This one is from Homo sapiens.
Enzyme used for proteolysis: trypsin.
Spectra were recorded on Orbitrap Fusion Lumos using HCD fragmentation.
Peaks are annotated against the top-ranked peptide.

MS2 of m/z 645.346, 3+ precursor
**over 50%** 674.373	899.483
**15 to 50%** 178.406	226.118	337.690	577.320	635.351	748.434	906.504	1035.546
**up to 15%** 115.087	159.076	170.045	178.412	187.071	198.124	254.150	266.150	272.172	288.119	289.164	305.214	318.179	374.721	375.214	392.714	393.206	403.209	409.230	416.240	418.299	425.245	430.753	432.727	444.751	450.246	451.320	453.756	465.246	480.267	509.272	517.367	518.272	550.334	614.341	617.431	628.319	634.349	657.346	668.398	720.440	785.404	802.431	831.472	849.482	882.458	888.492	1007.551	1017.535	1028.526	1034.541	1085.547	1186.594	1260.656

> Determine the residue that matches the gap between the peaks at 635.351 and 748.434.
gap=113.083; residue=leucine or isoleucine (L/I); residue mass=113.084

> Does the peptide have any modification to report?
Yes, it has a TMTpro tag on the N-terminus and carbamidomethylation on C1.

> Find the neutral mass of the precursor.
Subtract 1.00728 from the m/z and multiply the result by 3: 1933.016 Da.

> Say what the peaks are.
272.17 = y2+ +PR, 409.23 = y3+ +H, 480.27 = y4+ +A, 577.32 = y5+ +P, 289.16 = y5++, 674.37 = y6+ +P, 337.69 = y6++, 802.43 = y7+ +Q, 899.48 = y8+ +P, 450.25 = y8++, 1028.53 = y9+ +E, 1085.55 = y10+ +G, 1186.59 = y11+ +T, 465.25 = b1+ +[TMTpro]-C[Carbamidomethyl], 635.35 = b3+ +LG, 748.43 = b4+ +L, 849.48 = b5+ +T, 906.50 = b6+ +G, 1035.55 = b7+ +E, 1260.66 = b9+ +PQ, 657.35 = y6-NH3+, 785.40 = y7-NH3+, 393.21 = y7-NH3++, 882.46 = y8-NH3+, 831.47 = b5-H2O+, 888.49 = b6-H2O+, 1017.54 = b7-H2O+, 550.33 = a2+, 720.44 = a4+, 1007.55 = a7+, 159.08 = int(TG), 187.07 = int(GE), 198.12 = int(PQ-CO), 226.12 = int(PQ), 266.15 = int(PPA), 288.12 = int(TGE), 403.21 = int(PPAH), 628.32 = int(PQPPAH), 305.21 = cleaved tag

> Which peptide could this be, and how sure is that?
[TMTpro]-C[Carbamidomethyl]LGLTGEPQPPAHPR
Conf.: 99%

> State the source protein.
Inactive tyrosine-protein kinase PRAG1 (PRAG1, Q86YV5), residues 390 to 404.

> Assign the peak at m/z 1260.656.
At m/z 1260.656 the ion is b9+, which denotes the first 9 residues (CLGLTGEPQ), charge 1+.

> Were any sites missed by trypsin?
Missed sites: 0.